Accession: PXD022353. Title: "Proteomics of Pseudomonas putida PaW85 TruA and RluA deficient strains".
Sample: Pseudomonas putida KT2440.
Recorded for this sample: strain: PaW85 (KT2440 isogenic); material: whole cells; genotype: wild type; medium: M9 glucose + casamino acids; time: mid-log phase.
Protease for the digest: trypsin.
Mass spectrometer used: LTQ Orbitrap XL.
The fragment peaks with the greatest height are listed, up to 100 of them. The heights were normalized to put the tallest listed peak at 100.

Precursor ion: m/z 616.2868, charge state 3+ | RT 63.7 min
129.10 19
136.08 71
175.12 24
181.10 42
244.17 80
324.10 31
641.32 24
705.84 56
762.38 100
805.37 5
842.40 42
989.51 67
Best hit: YC[Carbamidomethyl]IEAQERHEQLDR (fairly confident)
Precursor mass error: -2.3 ppm; Intensity explained: 62%; Backbone bonds with an ion: 5 of 13; Neutral mass: 1845.839 Da; Order not shown by the fragments: A5-D13
Ions assigned: imm. Y (136.08) | y1 (175.12) | b2 (324.10) | y10(2+) (641.32) | y11(2+) (705.84) | y12(2+) (762.38) | y13(2+) (842.40)